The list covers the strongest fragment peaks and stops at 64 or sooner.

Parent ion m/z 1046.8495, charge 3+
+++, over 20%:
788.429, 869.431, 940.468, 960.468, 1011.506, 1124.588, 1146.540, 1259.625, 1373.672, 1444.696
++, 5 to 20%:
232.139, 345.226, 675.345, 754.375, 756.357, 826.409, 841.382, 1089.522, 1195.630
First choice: TSTHSELLAAIAGGAENAANLGEGDLNSELGR
Match probability: 99%
Alternative assignments: nothing close
Mods: none
Calculated mass: 3137.5225 Da
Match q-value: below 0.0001
Protein match: Serpin domain-containing protein (CHLRE_16g679550v5, A0A2K3CV60)
Protein positions: 62-93
Observed mass: 3137.527 Da
Residues whose order the peaks leave open: T1-L7, G13-A18, G24-D25, N27-E29, G31-R32
Fragment annotation: 232.139 [y2+], 345.226 [y3+], 675.345 [y6+], 756.357 [b7+], 788.429 [y7+], 869.431 [b8+], 940.468 [b9+], 960.468 [y9+], 1011.506 [b10+], 1089.522 [y10+], 1124.588 [b11+], 1146.540 [y11+], 1195.630 [b12+], 1259.625 [y12+], 1373.672 [y13+], 1444.696 [y14+]

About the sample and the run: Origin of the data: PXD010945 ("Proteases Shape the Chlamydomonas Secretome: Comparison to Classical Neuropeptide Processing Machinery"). Organism: Chlamydomonas reinhardtii. The sample: material: soluble secretome of mating gametes; extract: SDS-PAGE gel slice, tryptic digest. Cleavage enzyme: trypsin. Instrument for these spectra: Orbitrap Fusion.